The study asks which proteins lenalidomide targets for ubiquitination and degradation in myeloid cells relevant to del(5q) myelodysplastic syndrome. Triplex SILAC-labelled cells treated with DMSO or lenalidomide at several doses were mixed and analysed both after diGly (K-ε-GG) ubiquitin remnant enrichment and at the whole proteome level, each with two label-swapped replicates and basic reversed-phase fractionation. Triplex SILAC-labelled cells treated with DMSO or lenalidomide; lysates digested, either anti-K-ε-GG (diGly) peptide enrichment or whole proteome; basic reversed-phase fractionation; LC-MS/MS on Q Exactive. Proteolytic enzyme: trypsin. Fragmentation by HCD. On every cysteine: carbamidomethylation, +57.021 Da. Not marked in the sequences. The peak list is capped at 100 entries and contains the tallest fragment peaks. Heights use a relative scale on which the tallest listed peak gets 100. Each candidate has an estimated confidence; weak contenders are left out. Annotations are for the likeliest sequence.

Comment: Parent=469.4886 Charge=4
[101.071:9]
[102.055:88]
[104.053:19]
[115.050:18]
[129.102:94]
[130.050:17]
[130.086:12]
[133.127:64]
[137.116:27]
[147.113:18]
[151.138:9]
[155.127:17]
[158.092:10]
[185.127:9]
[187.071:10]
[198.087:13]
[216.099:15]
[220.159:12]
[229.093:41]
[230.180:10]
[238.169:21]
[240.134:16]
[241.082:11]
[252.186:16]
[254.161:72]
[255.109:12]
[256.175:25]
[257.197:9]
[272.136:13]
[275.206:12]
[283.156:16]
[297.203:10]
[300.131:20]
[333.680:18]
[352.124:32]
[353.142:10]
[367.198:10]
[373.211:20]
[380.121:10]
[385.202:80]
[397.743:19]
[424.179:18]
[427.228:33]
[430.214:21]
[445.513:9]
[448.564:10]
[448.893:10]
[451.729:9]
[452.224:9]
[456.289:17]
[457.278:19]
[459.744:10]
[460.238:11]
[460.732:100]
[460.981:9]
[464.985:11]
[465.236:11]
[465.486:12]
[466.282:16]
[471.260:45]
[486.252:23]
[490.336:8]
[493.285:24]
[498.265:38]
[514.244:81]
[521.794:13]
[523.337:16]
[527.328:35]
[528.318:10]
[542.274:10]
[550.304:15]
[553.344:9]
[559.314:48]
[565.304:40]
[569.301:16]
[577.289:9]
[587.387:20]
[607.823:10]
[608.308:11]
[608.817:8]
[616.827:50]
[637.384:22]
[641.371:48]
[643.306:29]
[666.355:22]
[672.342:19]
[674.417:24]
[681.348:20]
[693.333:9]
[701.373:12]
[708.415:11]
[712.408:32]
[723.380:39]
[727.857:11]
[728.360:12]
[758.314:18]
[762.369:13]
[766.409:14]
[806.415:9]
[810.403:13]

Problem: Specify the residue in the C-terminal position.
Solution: Lysine (K).

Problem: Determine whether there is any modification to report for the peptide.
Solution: None.

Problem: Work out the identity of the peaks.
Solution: 147.11 (y1 +K); 275.21 (y2 +K); 490.34 (y4 +SK); 587.39 (y5 +P); 674.42 (y6 +S); 466.28 (y8++ +EK); 559.31 (y10++ +GE); 373.21 (y10+++); 616.83 (y11++ +D); 681.35 (y12++ +E); 254.16 (b2 +RP); 385.20 (b3 +M); 514.24 (b4 +E); 758.31 (b6 +ED); 129.10 (y1-H2O); 130.09 (y1-NH3); 257.20 (y2-H2O); 457.28 (y8-H2O++); 521.79 (y9-H2O++); 550.30 (y10-H2O++); 607.82 (y11-H2O++); 608.31 (y11-NH3++); 672.34 (y12-H2O++); 486.25 (a4); 464.99 (prec-H2O++++); 102.06 (Imm-E); 104.05 (Imm-M); 465.24 (prec-H2O++++ M+1); 465.49 (prec-H2O++++ M+2)

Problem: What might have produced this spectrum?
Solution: RPMEEDGEEKSPSKKK
Conf.: 99%

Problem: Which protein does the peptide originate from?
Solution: Interleukin enhancer-binding factor 3 (ILF3, Q12906), residues 372 to 387.

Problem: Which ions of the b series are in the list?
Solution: b2, b3, b4 and b6.

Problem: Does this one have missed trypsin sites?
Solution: The sequence shows 3: after K10, K14 and K15.

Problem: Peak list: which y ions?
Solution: y1, y2, y4, y5, y6, y8, y10, y11 and y12.